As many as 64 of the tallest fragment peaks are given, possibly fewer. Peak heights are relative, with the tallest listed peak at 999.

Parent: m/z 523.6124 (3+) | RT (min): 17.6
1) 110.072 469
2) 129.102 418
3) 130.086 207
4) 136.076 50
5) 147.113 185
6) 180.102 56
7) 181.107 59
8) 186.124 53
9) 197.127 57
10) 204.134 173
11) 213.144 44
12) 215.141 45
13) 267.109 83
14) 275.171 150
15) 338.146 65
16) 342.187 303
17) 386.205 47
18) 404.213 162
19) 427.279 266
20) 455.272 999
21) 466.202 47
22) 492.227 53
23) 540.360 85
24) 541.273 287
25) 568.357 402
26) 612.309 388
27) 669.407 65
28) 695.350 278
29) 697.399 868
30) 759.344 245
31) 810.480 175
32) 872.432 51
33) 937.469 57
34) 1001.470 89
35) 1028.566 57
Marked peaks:
  110.07 immonium H
  129.10 y1-H2O
  130.09 y1-NH3
  147.11 y1
  186.12 y2-H2O
  204.13 y2
  267.11 internal-HE
  275.17 y3
  338.15 internal-AHE
  342.19 b3
  386.21 y4-H2O
  404.21 y4
  427.28 a4
  455.27 b4
  540.36 a5
  541.27 y5
  568.36 b5
  612.31 y6
  669.41 a6
  695.35 y7-CH4SO
  697.40 b6
  759.34 y7
  810.48 b7
  872.43 y8
  937.47 y9-CH4SO
  1001.47 y9
Call: RGQLIEIM[Oxidation]AHEAGK
Chance of being right: 99%
Mods: oxidation on M8 | Elemental formula: C66H113N21O21S | Monoisotopic mass: 1567.8141 Da | Mass error: +0.8 ppm | Intensity explained: 93% | Neutral mass: 1567.815 Da | Order not fixed by the main ion series: R1-Q3

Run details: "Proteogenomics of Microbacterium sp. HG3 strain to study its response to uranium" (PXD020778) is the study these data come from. Sampled organism(s): Microbacterium sp. The sample: strain: HG3. Enzyme: trypsin. The spectra were recorded on Q Exactive HF.